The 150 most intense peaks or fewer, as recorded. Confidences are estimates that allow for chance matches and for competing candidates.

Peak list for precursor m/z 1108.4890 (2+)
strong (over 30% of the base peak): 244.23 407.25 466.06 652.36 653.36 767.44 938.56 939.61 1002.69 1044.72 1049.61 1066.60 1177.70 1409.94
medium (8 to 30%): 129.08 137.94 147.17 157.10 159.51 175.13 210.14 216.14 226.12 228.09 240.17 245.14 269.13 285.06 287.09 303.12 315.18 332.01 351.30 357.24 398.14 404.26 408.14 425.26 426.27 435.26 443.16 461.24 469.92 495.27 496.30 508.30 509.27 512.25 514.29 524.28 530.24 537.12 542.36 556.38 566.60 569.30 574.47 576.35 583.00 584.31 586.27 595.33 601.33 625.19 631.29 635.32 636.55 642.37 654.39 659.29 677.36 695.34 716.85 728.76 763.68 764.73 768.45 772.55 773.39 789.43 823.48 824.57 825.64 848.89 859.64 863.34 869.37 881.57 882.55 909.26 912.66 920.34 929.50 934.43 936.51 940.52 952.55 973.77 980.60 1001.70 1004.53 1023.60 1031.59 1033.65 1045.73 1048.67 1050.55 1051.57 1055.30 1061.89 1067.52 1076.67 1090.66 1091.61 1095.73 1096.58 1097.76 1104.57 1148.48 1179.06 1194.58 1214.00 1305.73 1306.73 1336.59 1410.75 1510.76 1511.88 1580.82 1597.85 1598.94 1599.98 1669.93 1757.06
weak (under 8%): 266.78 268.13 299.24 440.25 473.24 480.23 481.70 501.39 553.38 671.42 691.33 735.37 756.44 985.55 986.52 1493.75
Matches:
#1 GTSSQSASTSQQQGGGN[Deamidated]GSTYPK (prob. 0.95)
Modified residues: deamidation on N17; Elemental formula: C87H138N28O40; Share of listed intensity explained: 34%; Bonds covered: 16 of 22; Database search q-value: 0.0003; From protein: BOS complex subunit TMEM147 (TGME49_226270, S8EXK3); Protein positions: 234-256; Taxon: Toxoplasma gondii; Observed mass: 2214.963 Da; Residues the ladder does not order: G1-Q5, S6-A7, S10-Q11
Ions assigned:
y1 +K: 147.17
y2 +P: 244.23
y3 +Y: 407.25
y4 +T: 508.30
y5 +S: 595.33
y6 +G: 652.36
y7 +N[Deamidated]: 767.44
y8 +G: 824.57
y9 +G: 881.57
y10 +G: 938.56
y11 +Q: 1066.60
y12 +Q: 1194.58
y14 +SQ: 1409.94
y15 +T: 1510.76
y16 +S: 1597.85
b5: 461.24
y15-NH3: 1493.75
b3-H2O: 228.09
b4-H2O: 315.18
b6-H2O: 530.24
b7-H2O: 601.33
b9-H2O: 789.43
b11-H2O: 1004.53
y3 isotope: 408.14
y4 isotope: 509.27
y7 isotope: 768.45
y9 isotope: 882.55
y10 isotope: 939.61
y11 isotope: 1067.52
y14 isotope: 1410.75
y15 isotope: 1511.88
y16 isotope: 1598.94

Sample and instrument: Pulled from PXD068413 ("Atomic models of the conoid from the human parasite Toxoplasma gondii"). Derived from Toxoplasma gondii. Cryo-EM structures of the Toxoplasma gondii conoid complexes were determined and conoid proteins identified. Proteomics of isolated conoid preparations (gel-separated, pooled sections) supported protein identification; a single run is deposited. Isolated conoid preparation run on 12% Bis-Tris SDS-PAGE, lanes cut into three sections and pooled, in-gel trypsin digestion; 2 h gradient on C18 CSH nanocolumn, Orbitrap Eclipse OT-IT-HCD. The digestion used trypsin. The mass spectrometer used for acquisition was Orbitrap Eclipse. Fragment masses are of low resolution, good to about 0.5 m/z.